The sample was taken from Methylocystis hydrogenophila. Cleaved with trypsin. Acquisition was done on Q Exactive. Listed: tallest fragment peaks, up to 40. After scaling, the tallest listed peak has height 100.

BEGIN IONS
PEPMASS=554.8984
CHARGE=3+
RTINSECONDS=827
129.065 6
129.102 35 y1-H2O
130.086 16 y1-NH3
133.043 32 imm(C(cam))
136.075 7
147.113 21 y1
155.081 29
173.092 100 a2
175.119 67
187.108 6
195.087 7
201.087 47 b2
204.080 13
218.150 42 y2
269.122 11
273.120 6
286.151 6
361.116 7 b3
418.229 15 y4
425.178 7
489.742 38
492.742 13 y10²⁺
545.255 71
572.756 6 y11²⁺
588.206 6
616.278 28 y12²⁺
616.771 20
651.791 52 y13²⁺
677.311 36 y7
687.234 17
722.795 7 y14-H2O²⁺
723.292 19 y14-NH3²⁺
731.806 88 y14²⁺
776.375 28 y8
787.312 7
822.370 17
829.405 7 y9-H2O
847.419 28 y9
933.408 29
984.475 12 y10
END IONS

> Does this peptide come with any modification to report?
Affirmative: carbamidomethylation on C3 and carbamidomethylation on C6.

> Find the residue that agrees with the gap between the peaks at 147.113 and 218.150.
The separation is 71.037, consistent with alanine (A) at residue mass 71.037.

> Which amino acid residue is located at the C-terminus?
Lysine, symbol K.

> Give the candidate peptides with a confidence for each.
1. AEC[Carbamidomethyl]ASC[Carbamidomethyl]HAVGSDAEAK 0.99

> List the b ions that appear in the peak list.
b2 and b3.